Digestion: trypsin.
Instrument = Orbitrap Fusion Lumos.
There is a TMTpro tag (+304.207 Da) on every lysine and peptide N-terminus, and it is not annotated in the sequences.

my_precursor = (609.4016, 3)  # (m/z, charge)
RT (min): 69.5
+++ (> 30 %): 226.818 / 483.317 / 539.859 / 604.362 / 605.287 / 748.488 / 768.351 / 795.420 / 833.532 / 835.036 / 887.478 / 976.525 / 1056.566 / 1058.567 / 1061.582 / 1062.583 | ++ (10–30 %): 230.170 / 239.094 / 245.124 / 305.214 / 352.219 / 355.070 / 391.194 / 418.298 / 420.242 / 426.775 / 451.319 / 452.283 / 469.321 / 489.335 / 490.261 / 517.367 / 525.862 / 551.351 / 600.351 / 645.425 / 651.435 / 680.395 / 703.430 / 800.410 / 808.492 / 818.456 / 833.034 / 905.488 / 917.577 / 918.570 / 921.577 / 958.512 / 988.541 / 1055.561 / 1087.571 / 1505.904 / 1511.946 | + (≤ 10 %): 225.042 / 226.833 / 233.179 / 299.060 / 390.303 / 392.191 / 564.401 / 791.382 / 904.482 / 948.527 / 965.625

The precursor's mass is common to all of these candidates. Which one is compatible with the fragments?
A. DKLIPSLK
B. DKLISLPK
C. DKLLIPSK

DKLIPSLK (A). How many b and y ions match? 9 for A, 7 for B and 7 for C.

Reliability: almost certain
Labelled peaks: 305.214: intact tag, 420.242: b1, 426.775: b2^2, 451.319: y1, 483.317: b3^2, 539.859: b4^2, 564.401: y2, 651.435: y3, 748.488: y4, 965.625: b3
Probably co-isolated: FVEDYTYDVTDR, 3+, precursor 609.63. Ions: 391.194: y3, 490.261: y4, 551.351: b2, 605.287: y5, 680.395: b3, 768.351: y6, 795.420: b4